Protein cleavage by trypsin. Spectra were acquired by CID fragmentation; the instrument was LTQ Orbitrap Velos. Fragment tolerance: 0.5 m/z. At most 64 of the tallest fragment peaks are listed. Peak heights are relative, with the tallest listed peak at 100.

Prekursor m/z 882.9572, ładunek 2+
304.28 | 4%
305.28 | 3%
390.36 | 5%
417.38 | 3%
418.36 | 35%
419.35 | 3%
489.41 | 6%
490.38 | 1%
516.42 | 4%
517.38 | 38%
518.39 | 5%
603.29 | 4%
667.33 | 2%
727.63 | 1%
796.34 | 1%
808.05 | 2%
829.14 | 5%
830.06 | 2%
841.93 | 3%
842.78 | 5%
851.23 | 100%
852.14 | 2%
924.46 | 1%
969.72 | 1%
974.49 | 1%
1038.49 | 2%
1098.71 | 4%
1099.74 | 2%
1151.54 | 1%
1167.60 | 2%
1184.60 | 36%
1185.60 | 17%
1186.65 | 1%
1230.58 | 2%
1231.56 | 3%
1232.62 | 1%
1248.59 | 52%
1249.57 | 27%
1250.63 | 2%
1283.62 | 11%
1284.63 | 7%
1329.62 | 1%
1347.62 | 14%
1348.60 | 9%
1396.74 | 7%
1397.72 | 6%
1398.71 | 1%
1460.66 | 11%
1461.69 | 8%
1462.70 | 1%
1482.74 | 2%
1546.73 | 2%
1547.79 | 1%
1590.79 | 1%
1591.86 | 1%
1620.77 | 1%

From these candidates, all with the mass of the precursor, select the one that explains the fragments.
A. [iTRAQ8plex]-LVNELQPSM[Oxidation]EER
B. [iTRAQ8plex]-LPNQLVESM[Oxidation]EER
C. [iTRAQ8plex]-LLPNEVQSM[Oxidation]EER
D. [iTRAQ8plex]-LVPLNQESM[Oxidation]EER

D fits best.

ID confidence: near certain, 99%
Peak identities:
304.28	y2
667.33	y5
1038.49	y8
1248.59	y10
1347.62	y11
418.36	b1
517.38	b2
969.72	b6
1098.71	b7
1590.79	b11
1230.58	y10-H2O
1231.56	y10-NH3
1329.62	y11-H2O
390.36	a1
489.41	a2
419.35	b1 isotope
518.39	b2 isotope
1099.74	b7 isotope
1232.62	y10-NH3 isotope
1249.57	y10 isotope
1348.60	y11 isotope
1591.86	b11 isotope